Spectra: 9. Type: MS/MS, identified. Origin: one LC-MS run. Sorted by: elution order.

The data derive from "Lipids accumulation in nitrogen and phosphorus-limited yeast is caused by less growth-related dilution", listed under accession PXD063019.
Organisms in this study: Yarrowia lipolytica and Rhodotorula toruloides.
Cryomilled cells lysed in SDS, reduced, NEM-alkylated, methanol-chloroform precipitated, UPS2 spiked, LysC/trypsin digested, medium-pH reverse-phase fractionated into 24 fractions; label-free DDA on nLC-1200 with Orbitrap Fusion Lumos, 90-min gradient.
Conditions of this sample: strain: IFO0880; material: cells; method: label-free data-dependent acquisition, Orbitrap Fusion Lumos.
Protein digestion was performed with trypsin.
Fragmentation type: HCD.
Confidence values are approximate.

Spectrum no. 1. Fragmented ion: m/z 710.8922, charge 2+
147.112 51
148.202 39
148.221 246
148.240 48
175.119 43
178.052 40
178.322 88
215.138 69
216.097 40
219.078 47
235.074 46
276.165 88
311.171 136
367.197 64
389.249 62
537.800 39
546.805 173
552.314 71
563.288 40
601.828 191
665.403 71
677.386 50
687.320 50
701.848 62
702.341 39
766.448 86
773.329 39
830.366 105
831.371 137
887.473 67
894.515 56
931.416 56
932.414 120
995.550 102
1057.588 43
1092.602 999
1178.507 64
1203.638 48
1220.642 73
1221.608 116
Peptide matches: {"LSQPTQTLYITR": "99%"}
Assigned peaks: y1 at 175.119, y2 at 276.165, y3 at 389.249, y4 at 552.314, y5 at 665.403, y6 at 766.448, y7 at 894.515, y8 at 995.550, y9 at 1092.602, y9++ at 546.805, y10 at 1220.642, y9-H2O++ at 537.800, y10-NH3 at 1203.638, y10-H2O++ at 601.828, b3-H2O at 311.171, int(TL) at 215.138, int(SQ) at 216.097

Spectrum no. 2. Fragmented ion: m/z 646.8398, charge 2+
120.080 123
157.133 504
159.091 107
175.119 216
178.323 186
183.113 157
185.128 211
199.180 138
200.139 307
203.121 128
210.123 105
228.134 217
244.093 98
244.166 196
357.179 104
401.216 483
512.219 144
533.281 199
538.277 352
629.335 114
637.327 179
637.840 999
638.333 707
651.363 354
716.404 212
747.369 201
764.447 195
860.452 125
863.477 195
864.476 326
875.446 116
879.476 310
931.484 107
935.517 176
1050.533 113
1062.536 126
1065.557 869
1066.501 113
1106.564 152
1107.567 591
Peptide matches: {"QVWDIIHPER": "99%"}
Assigned peaks: y1 at 175.119, y3 at 401.216, y4 at 538.277, y5 at 651.363, y6 at 764.447, y7 at 879.476, y8 at 1065.557, y8++ at 533.281, b2 at 228.134, b2-H2O at 210.123, b4-NH3 at 512.219, b7-NH3 at 875.446, a2 at 200.139, p-H2O++ at 637.840, p-NH3++ at 638.333, Imm-W at 159.091

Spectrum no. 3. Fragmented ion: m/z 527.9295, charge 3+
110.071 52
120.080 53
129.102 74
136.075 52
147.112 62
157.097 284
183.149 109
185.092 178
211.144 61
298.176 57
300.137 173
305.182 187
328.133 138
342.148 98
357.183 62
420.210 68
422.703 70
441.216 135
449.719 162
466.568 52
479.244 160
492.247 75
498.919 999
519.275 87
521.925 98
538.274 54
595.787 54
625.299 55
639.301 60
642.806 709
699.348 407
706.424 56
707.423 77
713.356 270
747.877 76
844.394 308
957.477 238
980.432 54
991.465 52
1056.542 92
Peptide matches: {"SPIC[+125.0477]VIMGHVDTGK": "99%"}
Assigned peaks: y1 at 147.112, y3 at 305.182, y4 at 420.210, y5 at 519.275, y7 at 713.356, y7++ at 357.183, y8 at 844.394, y8++ at 422.703, y9 at 957.477, y9++ at 479.244, y10 at 1056.542, y11++ at 642.806, y12++ at 699.348, y12+++ at 466.568, y13++ at 747.877, y13+++ at 498.919, b2 at 185.092, b3 at 298.176, b5 at 625.299, b11++ at 639.301, y1-H2O at 129.102, a2 at 157.097, p-H2O+++ at 521.925, int(PI-CO) at 183.149, int(PI) at 211.144, int(C[+125.0477]V-CO) at 300.137, int(C[+125.0477]V) at 328.133, int(IC[+125.0477]) at 342.148, int(IC[+125.0477]V) at 441.216, Imm-H at 110.071

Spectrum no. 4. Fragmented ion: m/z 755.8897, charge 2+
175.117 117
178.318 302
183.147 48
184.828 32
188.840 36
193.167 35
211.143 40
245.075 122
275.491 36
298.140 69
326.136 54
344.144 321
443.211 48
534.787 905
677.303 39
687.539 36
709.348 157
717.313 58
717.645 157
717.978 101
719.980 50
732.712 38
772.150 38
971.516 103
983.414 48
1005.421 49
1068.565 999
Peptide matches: {"EDVVPPLLSEQER": "90%"}
Assigned peaks: y1 at 175.117, y8 at 971.516, y9 at 1068.565, y9++ at 534.787, b2 at 245.075, b3 at 344.144, b4 at 443.211, b3-H2O at 326.136, int(PL-CO) at 183.147, int(PL) at 211.143

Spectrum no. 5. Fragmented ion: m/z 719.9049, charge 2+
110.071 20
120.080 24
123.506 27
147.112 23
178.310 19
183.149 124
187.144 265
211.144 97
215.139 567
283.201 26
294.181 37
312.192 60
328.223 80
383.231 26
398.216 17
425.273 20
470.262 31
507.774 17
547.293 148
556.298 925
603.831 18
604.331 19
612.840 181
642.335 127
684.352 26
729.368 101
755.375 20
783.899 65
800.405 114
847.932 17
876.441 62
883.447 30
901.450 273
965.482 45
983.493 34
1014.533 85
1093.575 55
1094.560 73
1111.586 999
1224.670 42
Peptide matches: {"TLIPLTASPFNHK": "99%"}
Assigned peaks: y1 at 147.112, y3 at 398.216, y5 at 642.335, y6 at 729.368, y7 at 800.405, y8 at 901.450, y9 at 1014.533, y9++ at 507.774, y10 at 1111.586, y10++ at 556.298, y11 at 1224.670, y11++ at 612.840, b2 at 215.139, b3 at 328.223, b4 at 425.273, y8-H2O at 883.447, y10-H2O at 1093.575, y10-NH3 at 1094.560, y10-H2O++ at 547.293, y11-H2O++ at 603.831, y11-NH3++ at 604.331, a2 at 187.144, int(IP-CO) at 183.149, int(IP) at 211.144, int(PLT-H2O) at 294.181, int(PLT) at 312.192, int(PLTA) at 383.231, int(PLTAS) at 470.262, Imm-H at 110.071, Imm-F at 120.080

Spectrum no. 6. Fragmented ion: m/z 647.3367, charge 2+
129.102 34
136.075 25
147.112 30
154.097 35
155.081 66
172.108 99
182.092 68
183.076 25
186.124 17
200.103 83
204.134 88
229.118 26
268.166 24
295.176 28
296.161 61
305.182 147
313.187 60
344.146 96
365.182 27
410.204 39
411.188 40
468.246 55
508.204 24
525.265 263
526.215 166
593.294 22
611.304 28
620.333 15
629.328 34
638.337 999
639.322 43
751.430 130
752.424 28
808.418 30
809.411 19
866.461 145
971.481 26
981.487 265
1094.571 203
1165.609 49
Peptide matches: {"QALDDILGYTGK": "99%"}
Assigned peaks: y1 at 147.112, y2 at 204.134, y3 at 305.182, y4 at 468.246, y5 at 525.265, y7 at 751.430, y8 at 866.461, y9 at 981.487, y10 at 1094.571, y11 at 1165.609, b2 at 200.103, b3 at 313.187, y1-H2O at 129.102, y2-H2O at 186.124, b2-H2O at 182.092, b2-NH3 at 183.076, b3-H2O at 295.176, b3-NH3 at 296.161, b4-H2O at 410.204, b4-NH3 at 411.188, b5-NH3 at 526.215, b8-H2O at 808.418, b8-NH3 at 809.411, b9-H2O at 971.481, a2 at 172.108, p-H2O++ at 638.337, int(LD) at 229.118, int(LDD) at 344.146, Imm-Y at 136.075

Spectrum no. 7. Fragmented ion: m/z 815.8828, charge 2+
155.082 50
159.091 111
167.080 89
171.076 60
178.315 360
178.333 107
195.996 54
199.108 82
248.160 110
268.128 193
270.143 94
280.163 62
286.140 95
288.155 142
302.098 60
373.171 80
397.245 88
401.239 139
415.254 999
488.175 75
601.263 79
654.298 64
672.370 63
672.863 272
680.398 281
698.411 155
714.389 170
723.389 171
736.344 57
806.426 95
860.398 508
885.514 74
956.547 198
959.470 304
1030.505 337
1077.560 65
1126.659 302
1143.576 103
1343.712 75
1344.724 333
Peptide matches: {"DGEWLAVGGWDGNVR": "90%"}
Assigned peaks: y8 at 860.398, y9 at 959.470, y10 at 1030.505, y11 at 1143.576, b3 at 302.098, b4 at 488.175, b5 at 601.263, b6-H2O at 654.298, Imm-W at 159.091

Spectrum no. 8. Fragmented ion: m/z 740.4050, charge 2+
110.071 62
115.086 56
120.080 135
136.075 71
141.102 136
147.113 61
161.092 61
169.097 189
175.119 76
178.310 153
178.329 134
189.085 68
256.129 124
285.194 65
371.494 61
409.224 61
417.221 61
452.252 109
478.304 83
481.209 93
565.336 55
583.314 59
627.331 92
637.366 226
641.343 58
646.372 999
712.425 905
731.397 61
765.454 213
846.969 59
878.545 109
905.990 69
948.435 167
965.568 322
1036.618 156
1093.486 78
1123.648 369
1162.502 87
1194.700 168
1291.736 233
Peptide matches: {"STPASASLSLLGTFK": "99%"}
Assigned peaks: y1 at 147.113, y4 at 452.252, y5 at 565.336, y7 at 765.454, y8 at 878.545, y9 at 965.568, y10 at 1036.618, y11 at 1123.648, y12 at 1194.700, y13 at 1291.736, y13++ at 646.372, b2 at 189.085, y13-H2O++ at 637.366, a2 at 161.092, p-H2O++ at 731.397, int(PA-CO) at 141.102, int(PA) at 169.097, int(PAS) at 256.129, Imm-F at 120.080

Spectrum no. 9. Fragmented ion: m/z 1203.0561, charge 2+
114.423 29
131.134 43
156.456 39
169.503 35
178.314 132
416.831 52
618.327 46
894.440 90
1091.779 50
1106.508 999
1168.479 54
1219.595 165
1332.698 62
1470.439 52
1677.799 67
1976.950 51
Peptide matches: {"NAENEGIDETLIPDFEESNLR": "90%"}
Assigned peaks: y5 at 618.327, y7 at 894.440, y9 at 1106.508, y10 at 1219.595, y11 at 1332.698, y14 at 1677.799, y17 at 1976.950